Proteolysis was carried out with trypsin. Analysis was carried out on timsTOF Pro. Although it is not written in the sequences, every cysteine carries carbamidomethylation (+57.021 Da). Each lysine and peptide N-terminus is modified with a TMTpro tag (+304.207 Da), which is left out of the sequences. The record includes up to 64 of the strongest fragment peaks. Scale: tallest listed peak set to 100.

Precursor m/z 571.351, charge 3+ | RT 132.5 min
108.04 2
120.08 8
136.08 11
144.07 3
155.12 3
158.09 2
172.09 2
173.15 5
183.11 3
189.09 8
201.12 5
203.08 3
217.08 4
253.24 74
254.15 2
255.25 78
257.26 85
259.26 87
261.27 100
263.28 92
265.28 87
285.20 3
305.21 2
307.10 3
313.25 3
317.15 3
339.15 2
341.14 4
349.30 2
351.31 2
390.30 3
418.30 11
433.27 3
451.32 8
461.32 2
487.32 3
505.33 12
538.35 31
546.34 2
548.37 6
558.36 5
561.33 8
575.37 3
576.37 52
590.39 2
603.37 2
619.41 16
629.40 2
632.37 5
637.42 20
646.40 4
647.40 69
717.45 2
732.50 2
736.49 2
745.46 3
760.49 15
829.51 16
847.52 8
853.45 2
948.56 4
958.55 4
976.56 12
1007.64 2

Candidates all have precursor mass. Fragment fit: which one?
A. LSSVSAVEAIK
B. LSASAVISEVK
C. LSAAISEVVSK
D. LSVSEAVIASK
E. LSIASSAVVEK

C, that is, LSAAISEVVSK. A count of matched b and y ions gives 4 for A, 4 for B, 11 for C, 4 for D and 3 for E.

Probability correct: 99%
Fragment annotation: 451.32 y1; 538.35 y2; 637.42 y3; 433.27 y5++; 418.30 b1; 505.33 b2; 576.37 b3; 647.40 b4; 760.49 b5; 847.52 b6; 976.56 b7; 619.41 y3-H2O; 487.32 b2-H2O; 558.36 b3-H2O; 629.40 b4-H2O; 829.51 b6-H2O; 958.55 b7-H2O; 390.30 a1; 548.37 a3; 948.56 a7; 305.21 intact tag